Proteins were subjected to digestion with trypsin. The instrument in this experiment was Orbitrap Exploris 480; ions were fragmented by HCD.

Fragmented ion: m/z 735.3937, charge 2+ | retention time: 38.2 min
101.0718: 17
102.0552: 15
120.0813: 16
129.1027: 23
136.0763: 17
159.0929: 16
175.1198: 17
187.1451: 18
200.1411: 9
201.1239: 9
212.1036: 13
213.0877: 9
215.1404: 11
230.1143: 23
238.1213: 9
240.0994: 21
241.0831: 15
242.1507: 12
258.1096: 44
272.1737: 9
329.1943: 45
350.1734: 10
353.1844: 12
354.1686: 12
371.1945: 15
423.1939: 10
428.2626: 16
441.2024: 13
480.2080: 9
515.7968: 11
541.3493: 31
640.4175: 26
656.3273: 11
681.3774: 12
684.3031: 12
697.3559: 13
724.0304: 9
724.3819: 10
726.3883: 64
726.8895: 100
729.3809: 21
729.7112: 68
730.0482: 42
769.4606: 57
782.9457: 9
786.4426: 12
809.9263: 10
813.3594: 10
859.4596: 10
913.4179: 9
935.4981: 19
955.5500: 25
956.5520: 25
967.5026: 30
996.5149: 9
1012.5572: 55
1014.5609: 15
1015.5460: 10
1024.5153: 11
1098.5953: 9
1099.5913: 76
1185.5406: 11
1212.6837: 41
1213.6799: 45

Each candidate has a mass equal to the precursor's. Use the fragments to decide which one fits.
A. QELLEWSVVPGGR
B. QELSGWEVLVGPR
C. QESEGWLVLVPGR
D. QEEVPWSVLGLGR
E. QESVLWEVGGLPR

(B)
Matched b and y ion counts: 5 for A, 13 for B, 7 for C, 3 for D and 4 for E.

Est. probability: 99%
Ion assignments:
- 101.07: a(1)
- 102.06: imm E
- 159.09: imm W
- 175.12: y(1)
- 201.12: LS internal
- 230.11: a(2)
- 240.10: b(2)-H2O
- 241.08: b(2)-NH3
- 258.11: b(2)
- 272.17: y(2)
- 329.19: y(3)
- 353.18: b(3)-H2O
- 354.17: b(3)-NH3
- 371.19: b(3)
- 428.26: y(4)
- 441.20: b(4)-NH3
- 541.35: y(5)
- 640.42: y(6)
- 684.30: b(6)-NH3
- 726.39: p-H2O^2
- 726.89: p-NH3^2
- 769.46: y(7)
- 955.55: y(8)
- 956.55: y(8) iso1
- 1012.56: y(9)
- 1024.52: b(9)-H2O
- 1099.59: y(10)
- 1212.68: y(11)
- 1213.68: y(11) iso1